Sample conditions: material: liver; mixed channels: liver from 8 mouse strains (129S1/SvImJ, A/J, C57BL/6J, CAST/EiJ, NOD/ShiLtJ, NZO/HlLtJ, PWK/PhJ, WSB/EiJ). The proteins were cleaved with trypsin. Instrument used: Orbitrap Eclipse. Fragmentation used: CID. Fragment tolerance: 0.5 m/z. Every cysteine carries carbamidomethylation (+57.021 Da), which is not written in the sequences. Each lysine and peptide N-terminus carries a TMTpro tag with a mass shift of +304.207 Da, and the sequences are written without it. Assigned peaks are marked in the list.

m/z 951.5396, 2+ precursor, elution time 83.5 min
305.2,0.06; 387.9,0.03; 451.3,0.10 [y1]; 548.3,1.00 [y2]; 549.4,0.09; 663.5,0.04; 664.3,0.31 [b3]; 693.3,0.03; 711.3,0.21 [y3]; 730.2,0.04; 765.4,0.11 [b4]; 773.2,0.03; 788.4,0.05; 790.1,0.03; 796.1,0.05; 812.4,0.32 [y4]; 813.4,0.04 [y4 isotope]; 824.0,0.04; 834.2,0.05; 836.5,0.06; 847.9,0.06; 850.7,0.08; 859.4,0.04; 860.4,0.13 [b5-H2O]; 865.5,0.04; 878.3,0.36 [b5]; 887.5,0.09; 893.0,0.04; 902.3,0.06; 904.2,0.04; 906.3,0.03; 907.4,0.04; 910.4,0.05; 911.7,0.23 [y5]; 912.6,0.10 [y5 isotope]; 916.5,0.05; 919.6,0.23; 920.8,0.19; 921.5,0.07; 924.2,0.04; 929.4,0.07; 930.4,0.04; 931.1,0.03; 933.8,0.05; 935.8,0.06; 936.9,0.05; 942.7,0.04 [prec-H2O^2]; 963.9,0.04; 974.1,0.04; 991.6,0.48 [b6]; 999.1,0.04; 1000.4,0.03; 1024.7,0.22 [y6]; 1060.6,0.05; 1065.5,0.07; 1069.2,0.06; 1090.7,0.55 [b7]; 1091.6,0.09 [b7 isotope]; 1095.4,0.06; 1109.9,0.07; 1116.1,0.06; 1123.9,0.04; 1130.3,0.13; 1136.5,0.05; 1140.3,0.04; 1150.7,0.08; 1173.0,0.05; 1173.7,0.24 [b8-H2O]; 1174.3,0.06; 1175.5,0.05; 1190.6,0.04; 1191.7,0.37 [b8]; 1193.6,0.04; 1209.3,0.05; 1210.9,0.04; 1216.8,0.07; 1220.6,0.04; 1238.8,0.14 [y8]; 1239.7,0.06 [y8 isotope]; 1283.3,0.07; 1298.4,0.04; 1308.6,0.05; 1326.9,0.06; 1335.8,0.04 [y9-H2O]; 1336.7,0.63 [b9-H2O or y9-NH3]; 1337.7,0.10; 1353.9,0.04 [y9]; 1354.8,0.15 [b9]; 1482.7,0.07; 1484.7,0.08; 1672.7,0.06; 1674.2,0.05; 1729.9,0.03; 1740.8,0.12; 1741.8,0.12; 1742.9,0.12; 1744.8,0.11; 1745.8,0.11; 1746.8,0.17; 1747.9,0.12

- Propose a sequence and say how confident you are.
  DEDTIIVTYPK
Conf.: very strong
Not ruled out: n/a

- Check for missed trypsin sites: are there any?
  The peptide contains none.

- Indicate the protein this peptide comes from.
  Sulfotransferase 2A8 (Sult2a8, Q8BGL3), residues 34 to 44.

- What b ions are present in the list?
  b3, b4, b5, b6, b7, b8 and b9.

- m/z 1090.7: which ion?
  At m/z 1090.7 the ion is b7, which denotes the first 7 residues (DEDTIIV), charge 1+.